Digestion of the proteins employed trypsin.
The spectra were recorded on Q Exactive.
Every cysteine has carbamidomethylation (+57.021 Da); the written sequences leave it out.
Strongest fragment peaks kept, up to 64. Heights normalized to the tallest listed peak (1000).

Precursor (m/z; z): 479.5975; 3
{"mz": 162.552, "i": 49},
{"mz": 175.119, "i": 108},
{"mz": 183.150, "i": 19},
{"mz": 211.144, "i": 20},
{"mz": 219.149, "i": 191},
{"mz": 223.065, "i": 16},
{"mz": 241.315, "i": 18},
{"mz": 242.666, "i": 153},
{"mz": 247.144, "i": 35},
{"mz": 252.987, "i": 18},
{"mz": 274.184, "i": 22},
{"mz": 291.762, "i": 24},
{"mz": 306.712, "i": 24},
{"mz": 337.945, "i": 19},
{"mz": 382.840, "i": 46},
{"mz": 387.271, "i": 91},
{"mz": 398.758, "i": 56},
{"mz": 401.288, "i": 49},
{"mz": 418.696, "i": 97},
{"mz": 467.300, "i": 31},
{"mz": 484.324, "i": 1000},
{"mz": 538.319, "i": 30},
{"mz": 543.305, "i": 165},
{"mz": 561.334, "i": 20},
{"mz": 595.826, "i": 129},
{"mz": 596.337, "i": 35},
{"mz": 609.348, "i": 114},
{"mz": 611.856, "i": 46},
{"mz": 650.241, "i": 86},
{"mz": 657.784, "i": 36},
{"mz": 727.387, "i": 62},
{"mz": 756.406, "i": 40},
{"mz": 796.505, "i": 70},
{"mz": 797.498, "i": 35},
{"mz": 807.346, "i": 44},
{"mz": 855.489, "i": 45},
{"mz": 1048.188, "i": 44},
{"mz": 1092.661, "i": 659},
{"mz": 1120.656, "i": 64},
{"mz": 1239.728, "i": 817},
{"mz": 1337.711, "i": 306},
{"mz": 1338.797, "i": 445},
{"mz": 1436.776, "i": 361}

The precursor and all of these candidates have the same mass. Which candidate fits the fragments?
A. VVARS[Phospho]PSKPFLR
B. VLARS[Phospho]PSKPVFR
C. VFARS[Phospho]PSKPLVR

Option C. The b and y ion matches total 2 for A, 2 for B and 11 for C.

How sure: firm
Labelled peaks:
y1: 175.119
y2: 274.184
y3: 387.271
y4: 484.324
y4++: 242.666
y5++: 306.712
y7: 796.505
y7++: 398.758
y10++: 595.826
y11: 1337.711
b2: 247.144
y4-NH3: 467.300
y10-H3PO4: 1092.661
y11-H3PO4: 1239.728
b5-H3PO4: 543.305
b7-H3PO4: 727.387
b7-H2O: 807.346
b8-H3PO4: 855.489
a2: 219.149
precursor: 1436.776
PL-CO internal: 183.150
PL internal: 211.144